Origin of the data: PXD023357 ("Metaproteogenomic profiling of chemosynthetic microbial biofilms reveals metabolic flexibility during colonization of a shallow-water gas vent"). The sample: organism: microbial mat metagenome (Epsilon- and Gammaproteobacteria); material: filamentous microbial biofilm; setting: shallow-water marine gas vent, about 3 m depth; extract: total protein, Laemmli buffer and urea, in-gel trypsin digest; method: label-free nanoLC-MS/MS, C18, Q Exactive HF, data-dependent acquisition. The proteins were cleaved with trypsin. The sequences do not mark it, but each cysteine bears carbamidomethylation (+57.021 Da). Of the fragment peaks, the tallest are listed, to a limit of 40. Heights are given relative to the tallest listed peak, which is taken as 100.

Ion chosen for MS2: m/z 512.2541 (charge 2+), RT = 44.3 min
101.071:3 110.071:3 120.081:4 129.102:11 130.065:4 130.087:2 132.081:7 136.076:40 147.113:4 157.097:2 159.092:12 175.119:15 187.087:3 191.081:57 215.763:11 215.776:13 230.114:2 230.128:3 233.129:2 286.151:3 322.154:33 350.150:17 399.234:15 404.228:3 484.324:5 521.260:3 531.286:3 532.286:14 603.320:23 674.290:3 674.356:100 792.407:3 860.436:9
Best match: YWAAQTQR, probability 99%
PTMs: none | Molecular formula: C46H66N14O13 | Calculated mass: 1022.4934 Da | Share of listed intensity explained: 63% | Backbone bonds with an ion: 6 of 7 | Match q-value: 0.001 | Stretches of unproven order: T6-Q7
Peaks accounted for: 175.119: y1, 404.228: y3, 532.286: y4, 603.320: y5, 674.356: y6, 860.436: y7, 350.150: b2, 286.151: y2-NH3, 322.154: a2, 230.114: QT internal, 101.071: imm(Q), 136.076: imm(Y), 159.092: imm(W)